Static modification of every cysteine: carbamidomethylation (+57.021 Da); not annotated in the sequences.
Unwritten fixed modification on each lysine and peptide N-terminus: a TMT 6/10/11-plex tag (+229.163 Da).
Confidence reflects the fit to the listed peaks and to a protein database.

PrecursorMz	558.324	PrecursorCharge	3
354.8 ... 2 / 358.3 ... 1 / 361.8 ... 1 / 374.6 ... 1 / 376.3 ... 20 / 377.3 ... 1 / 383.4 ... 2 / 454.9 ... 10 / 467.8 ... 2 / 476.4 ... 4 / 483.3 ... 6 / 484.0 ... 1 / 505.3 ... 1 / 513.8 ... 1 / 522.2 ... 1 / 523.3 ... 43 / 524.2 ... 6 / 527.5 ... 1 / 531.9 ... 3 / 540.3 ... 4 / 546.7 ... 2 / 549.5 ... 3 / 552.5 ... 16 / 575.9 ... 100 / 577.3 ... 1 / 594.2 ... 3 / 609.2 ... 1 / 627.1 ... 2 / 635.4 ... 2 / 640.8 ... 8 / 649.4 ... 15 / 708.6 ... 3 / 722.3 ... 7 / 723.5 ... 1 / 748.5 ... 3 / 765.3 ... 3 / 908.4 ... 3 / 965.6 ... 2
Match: PGGPALWGNAFK
Assignment confidence: high
PTMs: only the fixed ones
Matched intensity: 88%
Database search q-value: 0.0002
Identified fragments: 376.3 is y1 | 377.3 is y1 M+1 | 383.4 is y5++ | 454.9 is b7++ | 476.4 is y6++ | 483.3 is b8++ | 523.3 is y2 | 524.2 is y2 M+1 | 540.3 is b9++ | 552.5 is parent-H2O+++ | 575.9 is b10++ | 594.2 is y3 | 640.8 is b11-H2O++ or b11-NH3++ | 649.4 is b11++ | 722.3 is b6 | 723.5 is b6 M+1 | 765.3 is y5 | 908.4 is b7

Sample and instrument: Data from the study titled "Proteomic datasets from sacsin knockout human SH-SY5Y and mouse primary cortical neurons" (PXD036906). The sample material stems from Mus musculus. Cleaved with trypsin. The fragments were produced by CID. MS2 resolution: low (0.5 m/z tolerance).